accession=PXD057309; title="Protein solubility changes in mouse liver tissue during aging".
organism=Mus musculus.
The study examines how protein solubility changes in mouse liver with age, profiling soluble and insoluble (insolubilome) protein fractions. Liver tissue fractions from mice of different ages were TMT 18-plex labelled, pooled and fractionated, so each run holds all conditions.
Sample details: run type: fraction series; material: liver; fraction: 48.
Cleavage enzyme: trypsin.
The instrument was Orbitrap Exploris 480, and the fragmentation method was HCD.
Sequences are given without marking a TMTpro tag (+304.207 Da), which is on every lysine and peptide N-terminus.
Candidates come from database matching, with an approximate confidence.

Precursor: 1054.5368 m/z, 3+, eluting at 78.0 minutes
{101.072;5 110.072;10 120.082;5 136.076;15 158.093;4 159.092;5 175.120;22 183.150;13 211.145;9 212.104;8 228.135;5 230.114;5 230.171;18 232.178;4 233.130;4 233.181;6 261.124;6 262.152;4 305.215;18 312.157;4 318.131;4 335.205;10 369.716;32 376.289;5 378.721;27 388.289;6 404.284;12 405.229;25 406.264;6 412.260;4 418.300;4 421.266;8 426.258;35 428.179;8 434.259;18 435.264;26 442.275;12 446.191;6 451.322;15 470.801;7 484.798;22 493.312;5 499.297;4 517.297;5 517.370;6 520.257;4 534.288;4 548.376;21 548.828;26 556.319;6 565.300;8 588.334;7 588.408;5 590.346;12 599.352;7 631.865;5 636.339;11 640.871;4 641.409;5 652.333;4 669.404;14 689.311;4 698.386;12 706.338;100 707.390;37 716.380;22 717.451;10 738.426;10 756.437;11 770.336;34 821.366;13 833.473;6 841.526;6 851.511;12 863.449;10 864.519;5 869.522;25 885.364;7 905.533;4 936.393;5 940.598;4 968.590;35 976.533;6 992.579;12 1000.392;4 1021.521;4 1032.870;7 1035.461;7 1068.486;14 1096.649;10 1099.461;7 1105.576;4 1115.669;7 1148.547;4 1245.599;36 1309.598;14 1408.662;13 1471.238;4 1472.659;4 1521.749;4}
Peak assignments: imm. Q 101.072, imm. H 110.072, imm. Y 136.076, y1-NH3 158.093, y1 175.120, internal-PI-CO 183.150, internal-PI 211.145, internal-QT-H2O 212.104, internal-VQ 228.135, internal-QT 230.114, internal-YP-CO 233.130, internal-YP 261.124, whole tag 305.215, internal-TTD 318.131, b4 2+ 335.205, b5-H2O 2+ 369.716, b5 2+ 378.721, b6-H2O 2+ 426.258, b6 2+ 435.264, b1 442.275, internal-QTTD 446.191, b7 2+ 484.798, b2 499.297, b8 2+ 548.828, b3 556.319, b9-H2O 2+ 590.346, b9 2+ 599.352, b10-H2O 2+ 640.871, a4 641.409, b4 669.404, b11-H2O 2+ 698.386, y6-CH4SO 706.338, b11 2+ 707.390, b5-H2O 738.426, b5 756.437, y6 770.336, y7-CH4SO 821.366, a6 841.526, b6-H2O 851.511, b6 869.522, y7 885.364, y8-CH4SO 936.393, a7 940.598, b7 968.590, y8 1000.392, y9-CH4SO 1035.461, b8 1096.649, y9 1099.461, y10-CH4SO 1148.547, y11-CH4SO 1245.599, y11 1309.598, y12-CH4SO 1408.662, y12 1472.659, y13-CH4SO 1521.749
Plausible peptides:
* HGGLSLVQTTDYIYPIVDDPYM[+15.9949]MGR, probability 60%
* HGGLSLVQTTDYIYPIVDDPYMM[+15.9949]GR, probability 40%
From protein: Selenide, water dikinase 1 (Sephs1, Q8BH69) | Residues: 77-101 | Taxon: Mus musculus | Observed mass: 3160.589 Da